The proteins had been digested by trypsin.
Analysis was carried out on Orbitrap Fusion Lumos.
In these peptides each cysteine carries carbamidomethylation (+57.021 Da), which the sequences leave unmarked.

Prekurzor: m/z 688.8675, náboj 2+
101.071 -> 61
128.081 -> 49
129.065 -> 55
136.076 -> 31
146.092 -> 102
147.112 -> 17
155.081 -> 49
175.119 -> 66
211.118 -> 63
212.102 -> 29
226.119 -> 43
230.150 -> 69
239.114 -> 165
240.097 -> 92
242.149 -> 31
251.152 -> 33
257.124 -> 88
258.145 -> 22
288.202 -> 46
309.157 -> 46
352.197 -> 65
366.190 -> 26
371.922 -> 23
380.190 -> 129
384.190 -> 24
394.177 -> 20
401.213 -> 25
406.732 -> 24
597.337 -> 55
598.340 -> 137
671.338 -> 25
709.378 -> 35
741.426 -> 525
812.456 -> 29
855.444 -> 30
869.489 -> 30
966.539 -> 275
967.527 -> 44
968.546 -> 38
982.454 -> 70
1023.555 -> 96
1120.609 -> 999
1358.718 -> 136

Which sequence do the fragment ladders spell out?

In neutral form, the 2+ precursor at m/z 688.8675 has a mass of 1375.720 Da.

Start at 19.018 (water plus a proton) and follow the y series from the C-terminus:
y1 175.119: +156.101 = R
y2 288.202: +113.083 = L/I
y(n) 741.426: +453.224 = an unassigned stretch
y(n) 812.456: +71.030 = A
y(n) 869.489: +57.033 = G
y(n) 966.539: +97.050 = P
y(n) 1023.555: +57.016 = G
y(n) 1120.609: +97.054 = P
MH+ - last y ion: 256.12 = tentatively Q + Q

These steps get as far as (256.12 Da)PGPGA(453.224 Da)LR, leaving the gaps open. Leu and Ile weigh the same, so both are written L.

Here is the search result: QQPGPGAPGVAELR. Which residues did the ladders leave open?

QQ weighs 256.117, for the gap of 256.12.
PGVAE weighs 453.222, for the gap of 453.224.
Total: 1375.721 Da calculated, 1375.720 Da from the precursor.

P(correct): 99%
Annotation: 101.071 -> a1, 129.065 -> internal-GA, 155.081 -> internal-PG, 175.119 -> y1, 212.102 -> internal-GPG, 226.119 -> internal-QP, 239.114 -> b2-H2O, 240.097 -> b2-NH3, 257.124 -> b2, 288.202 -> y2, 309.157 -> internal-PGPG, 380.190 -> internal-QPGP, 394.177 -> b4-NH3, 406.732 -> y8^2, 741.426 -> y7, 812.456 -> y8, 869.489 -> y9, 966.539 -> y10, 1023.555 -> y11, 1120.609 -> y12